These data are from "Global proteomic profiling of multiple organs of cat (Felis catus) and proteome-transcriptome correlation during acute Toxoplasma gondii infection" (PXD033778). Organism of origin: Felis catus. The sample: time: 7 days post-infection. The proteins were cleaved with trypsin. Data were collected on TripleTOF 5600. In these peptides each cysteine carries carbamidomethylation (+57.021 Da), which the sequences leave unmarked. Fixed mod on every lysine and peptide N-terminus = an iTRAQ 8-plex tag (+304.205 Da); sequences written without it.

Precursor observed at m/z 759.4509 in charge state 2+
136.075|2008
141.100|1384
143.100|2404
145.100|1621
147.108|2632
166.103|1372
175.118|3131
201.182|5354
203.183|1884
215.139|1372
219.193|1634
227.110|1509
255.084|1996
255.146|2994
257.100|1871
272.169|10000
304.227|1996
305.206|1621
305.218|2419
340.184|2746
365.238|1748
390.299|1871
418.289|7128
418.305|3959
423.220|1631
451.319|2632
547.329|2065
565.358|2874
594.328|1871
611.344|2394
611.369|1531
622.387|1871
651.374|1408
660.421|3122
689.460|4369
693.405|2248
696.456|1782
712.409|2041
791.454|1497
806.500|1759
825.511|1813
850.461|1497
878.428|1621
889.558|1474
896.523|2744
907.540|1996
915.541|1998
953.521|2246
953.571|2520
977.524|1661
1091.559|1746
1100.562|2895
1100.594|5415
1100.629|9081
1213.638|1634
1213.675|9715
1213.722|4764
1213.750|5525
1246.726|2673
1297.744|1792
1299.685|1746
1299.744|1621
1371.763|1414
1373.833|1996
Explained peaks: y1 at 175.118; y2 at 272.169; y5 at 611.344; y6 at 712.409; y8 at 896.523; y9 at 953.521; y10 at 1100.594; b1 at 418.289; b2 at 565.358; b3 at 622.387; b4 at 693.405; b5 at 806.500; b6 at 907.540; b9 at 1246.726; y2-NH3 at 255.146; y5-NH3 at 594.328; b6-H2O at 889.558; a1 at 390.299; internal-PLE at 340.184
Interpretation: LFGALTPLEPR (confident, 99%)
Modified residues: only the fixed ones; Formula: C64[13C]7H116N17[15N]O18; Calculated mass: 1516.8920 Da; Precursor mass error: -3.1 ppm; Share of listed intensity explained: 34%; Taxon: Felis catus; Measured neutral mass: 1516.887 Da